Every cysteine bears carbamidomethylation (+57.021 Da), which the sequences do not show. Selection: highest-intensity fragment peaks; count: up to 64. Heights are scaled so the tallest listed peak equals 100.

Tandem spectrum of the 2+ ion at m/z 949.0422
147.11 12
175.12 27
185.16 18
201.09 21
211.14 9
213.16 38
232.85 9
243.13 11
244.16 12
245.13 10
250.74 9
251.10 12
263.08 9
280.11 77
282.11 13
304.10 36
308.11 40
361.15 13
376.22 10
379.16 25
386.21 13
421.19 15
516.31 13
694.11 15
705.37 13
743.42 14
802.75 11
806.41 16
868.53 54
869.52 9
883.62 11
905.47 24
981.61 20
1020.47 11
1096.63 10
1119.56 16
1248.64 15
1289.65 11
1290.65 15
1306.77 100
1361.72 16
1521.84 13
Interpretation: LVYSQPLDLPVGVEVIR (confidence 0.99)
Mods: none
Theoretical neutral mass: 1896.0720 Da
Error: -1.2 ppm
Bonds covered: 8 of 16
Protein match: Dmx like 2 (DMXL2, F1MWB8)
Taxon: Bos taurus
Residues whose order the peaks leave open: L1-V2, S4-Q5, P6-L7, P10-V13, E14-I16
Peak labels: y1 = 175.12, a2 = 185.16, b2 = 213.16, int(YSQ-18) = 361.15, b3 = 376.22, int(YSQ) = 379.16, y4 = 516.31, y8 = 868.53, y9 = 981.61, y10 = 1096.63, y12 = 1306.77, y14 = 1521.84

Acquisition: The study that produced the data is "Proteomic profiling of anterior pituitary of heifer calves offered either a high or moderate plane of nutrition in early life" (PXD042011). Derived from Bos taurus. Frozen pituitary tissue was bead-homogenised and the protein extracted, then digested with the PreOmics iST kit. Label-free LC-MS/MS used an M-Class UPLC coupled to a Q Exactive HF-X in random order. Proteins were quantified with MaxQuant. Recorded for this sample: material: anterior pituitary; time: 21 weeks of age. Protein digestion was performed with trypsin. MS2 fragmentation method: HCD.